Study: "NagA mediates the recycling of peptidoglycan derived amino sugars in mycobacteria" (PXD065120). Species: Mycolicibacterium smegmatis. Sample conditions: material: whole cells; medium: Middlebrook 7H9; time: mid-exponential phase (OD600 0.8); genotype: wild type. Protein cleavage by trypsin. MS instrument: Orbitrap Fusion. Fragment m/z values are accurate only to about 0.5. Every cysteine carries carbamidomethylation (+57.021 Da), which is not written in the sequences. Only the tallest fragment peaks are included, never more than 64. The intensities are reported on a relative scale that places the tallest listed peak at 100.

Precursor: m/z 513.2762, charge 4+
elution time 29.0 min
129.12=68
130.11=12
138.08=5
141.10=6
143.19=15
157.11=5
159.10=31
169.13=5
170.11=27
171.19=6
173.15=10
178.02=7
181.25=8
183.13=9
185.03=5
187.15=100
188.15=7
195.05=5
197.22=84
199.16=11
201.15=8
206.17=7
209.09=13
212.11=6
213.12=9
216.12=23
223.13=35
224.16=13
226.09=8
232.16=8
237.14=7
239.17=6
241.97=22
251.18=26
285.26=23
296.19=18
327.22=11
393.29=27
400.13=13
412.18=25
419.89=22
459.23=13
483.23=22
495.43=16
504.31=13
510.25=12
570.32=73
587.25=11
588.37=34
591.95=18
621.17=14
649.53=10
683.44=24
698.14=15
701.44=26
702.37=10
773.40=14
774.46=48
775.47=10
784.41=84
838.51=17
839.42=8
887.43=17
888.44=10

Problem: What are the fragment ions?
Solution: 459.23 = y4, 588.37 = y5, 701.44 = y6, 838.51 = y7, 419.89 = y7++, 591.95 = y10++, 649.53 = y11++, 698.14 = y12++, 400.13 = b4, 157.11 = y1-H2O, 285.26 = y2-H2O, 683.44 = y6-H2O, 212.11 = b2-H2O, 213.12 = b2-NH3, 510.25 = b5-H2O, 159.10 = immonium W, 702.37 = y6 isotope, 839.42 = y7 isotope

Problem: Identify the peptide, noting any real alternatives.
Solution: TKAVQQPDGTWHIEGVKR (prob. 0.99)

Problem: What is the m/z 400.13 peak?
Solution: That peak, m/z 400.13, is b4: the first 4 residues (TKAV), charge 1+.

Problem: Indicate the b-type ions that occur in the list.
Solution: b4.

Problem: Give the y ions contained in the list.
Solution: y4, y5, y6, y7, y10, y11 and y12.

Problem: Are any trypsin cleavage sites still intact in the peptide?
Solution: 2 altogether: after K2 and K17.